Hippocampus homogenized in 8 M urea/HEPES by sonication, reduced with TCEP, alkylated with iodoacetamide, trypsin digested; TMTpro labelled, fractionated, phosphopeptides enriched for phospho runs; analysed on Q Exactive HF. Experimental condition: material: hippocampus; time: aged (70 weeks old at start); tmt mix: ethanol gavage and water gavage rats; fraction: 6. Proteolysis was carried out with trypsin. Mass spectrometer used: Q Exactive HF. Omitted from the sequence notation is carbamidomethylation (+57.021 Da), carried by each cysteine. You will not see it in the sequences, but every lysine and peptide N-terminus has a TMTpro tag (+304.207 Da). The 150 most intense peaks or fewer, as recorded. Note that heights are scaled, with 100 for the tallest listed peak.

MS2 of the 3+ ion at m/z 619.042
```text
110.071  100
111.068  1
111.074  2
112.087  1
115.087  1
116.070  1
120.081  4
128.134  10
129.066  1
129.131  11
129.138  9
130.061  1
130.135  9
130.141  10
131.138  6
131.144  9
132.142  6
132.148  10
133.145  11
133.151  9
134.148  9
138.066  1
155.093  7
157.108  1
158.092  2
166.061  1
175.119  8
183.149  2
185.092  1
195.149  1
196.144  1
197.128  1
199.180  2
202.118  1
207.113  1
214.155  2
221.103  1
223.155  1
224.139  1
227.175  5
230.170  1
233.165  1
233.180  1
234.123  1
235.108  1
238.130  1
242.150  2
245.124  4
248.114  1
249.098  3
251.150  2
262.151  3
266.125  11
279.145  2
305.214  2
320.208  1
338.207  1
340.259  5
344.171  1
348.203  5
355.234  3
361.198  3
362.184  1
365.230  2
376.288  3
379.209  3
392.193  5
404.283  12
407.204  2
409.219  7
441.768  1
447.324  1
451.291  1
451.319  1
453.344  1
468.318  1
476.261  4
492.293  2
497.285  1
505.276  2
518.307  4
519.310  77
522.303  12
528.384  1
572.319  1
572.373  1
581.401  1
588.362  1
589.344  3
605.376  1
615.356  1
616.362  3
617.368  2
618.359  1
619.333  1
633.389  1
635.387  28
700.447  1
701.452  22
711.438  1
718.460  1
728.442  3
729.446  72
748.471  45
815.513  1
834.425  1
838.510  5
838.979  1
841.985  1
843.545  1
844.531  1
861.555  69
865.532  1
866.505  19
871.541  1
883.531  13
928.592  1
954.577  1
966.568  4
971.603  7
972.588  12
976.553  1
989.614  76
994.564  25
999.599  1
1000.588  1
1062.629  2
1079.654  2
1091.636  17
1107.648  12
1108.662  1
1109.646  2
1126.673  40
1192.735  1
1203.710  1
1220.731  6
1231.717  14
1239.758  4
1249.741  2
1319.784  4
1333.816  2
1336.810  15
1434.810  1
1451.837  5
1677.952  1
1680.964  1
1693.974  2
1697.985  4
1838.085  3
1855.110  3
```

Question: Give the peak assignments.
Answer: 110.071 is immonium H; 111.074 is immonium H iso1; 112.087 is immonium R-17; 120.081 is immonium F; 128.134 is tag reporter; 129.131 is tag reporter; 129.138 is tag reporter; 130.135 is tag reporter; 130.141 is tag reporter; 131.138 is tag reporter; 131.144 is tag reporter; 132.142 is tag reporter; 132.148 is tag reporter; 133.145 is tag reporter; 133.151 is tag reporter; 134.148 is tag reporter; 157.108 is y1-18; 158.092 is y1-17; 175.119 is y1; 199.180 is internal LI-28; 207.113 is internal FS-28; 214.155 is internal QL-28; 223.155 is internal LH-28; 227.175 is internal LI; 235.108 is internal FS; 238.130 is internal HQ-28; 242.150 is internal QL; 245.124 is y2-17; 251.150 is internal LH; 262.151 is y2; 266.125 is internal HQ; 305.214 is whole tag; 340.259 is internal LIL; 348.203 is internal PLH; 355.234 is internal QLI; 376.288 is a1; 379.209 is internal LHQ; 392.193 is y3-17; 404.283 is b1; 409.219 is y3; 453.344 is internal LILL; 468.318 is internal QLIL; 476.261 is internal PLHQ; 492.293 is internal LHQL; 505.276 is y4-17; 519.310 is b2; 522.303 is y4; 588.362 is a3; 589.344 is internal PLHQL; 616.362 is b3; 617.368 is b3 iso1; 635.387 is y5; 701.452 is a4; 711.438 is b4-18; 729.446 is b4; 748.471 is y6; 838.510 is a5; 843.545 is y7-18; 844.531 is y7-17; 861.555 is y7; 866.505 is b5; 966.568 is a6; 971.603 is y8-18; 972.588 is y8-17; 976.553 is b6-18; 989.614 is y8; 994.564 is b6; 1079.654 is a7; 1107.648 is b7; 1109.646 is y9-17; 1126.673 is y9; 1192.735 is a8; 1203.710 is b8-17; 1220.731 is b8; 1239.758 is y10; 1319.784 is y11-17; 1333.816 is b9; 1336.810 is y11; 1434.810 is y12-17; 1451.837 is y12; 1855.110 is precursor

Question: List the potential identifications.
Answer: VDPLHQLILLFSR
ID confidence: 0.99

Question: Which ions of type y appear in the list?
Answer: y1, y2, y3, y4, y5, y6, y7, y8, y9, y10, y11 and y12.

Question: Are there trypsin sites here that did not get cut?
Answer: No site was missed.

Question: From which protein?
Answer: Ryanodine receptor 2 (Ryr2, B0LPN4), residues 3641 to 3653.

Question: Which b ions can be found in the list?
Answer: b1, b2, b3, b4, b5, b6, b7, b8 and b9.